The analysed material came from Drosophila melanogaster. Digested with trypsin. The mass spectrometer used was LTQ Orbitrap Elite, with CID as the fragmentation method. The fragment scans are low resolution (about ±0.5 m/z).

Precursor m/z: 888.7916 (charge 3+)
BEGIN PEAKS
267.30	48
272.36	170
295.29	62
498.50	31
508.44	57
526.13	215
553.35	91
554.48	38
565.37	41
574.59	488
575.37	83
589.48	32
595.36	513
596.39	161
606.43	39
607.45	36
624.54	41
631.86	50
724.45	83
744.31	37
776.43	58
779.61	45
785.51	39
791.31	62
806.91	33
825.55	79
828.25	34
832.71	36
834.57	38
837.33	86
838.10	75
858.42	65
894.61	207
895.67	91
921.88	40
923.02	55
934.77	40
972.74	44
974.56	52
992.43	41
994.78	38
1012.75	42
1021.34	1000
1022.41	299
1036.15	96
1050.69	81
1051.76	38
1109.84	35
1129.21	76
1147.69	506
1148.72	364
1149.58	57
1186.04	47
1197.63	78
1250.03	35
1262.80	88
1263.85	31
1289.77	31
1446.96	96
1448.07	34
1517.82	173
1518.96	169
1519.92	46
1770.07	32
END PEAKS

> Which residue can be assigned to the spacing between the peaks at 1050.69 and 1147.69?
Between the peaks lies a gap of 97.00, matching proline (P), for which the residue mass is 97.05.

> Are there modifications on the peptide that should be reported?
No, there is none to report.

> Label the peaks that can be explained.
y19(2+) (1021.34); y5 (595.36); y10 (1147.69); y10(2+) (574.59); y10 isotope (1148.72); y9(2+) or y14(3+) (526.13); b14 (1517.82); y2 (272.36); b14 isotope (1518.96); y5 isotope (596.39); y11 (1262.80); y15(2+) (837.33); y6 (724.45); y9 (1050.69); y7 (825.55); b2 (295.29); y17(2+) (923.02); b9-H2O (974.56); y11(2+) (631.86); a2 (267.30); y14-H2O(2+) (779.61); y18(2+) (972.74); b5 (624.54); b5-H2O (606.43); y9 isotope (1051.76); y4 (498.50); y11 isotope (1263.85); b12 (1289.77)

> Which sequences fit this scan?
FFNSKPVTAPAELDPPKTEPPEPR (prob. 99%)

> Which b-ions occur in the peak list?
b2, b5, b12 and b14.

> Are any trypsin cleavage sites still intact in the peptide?
1 found, after K17.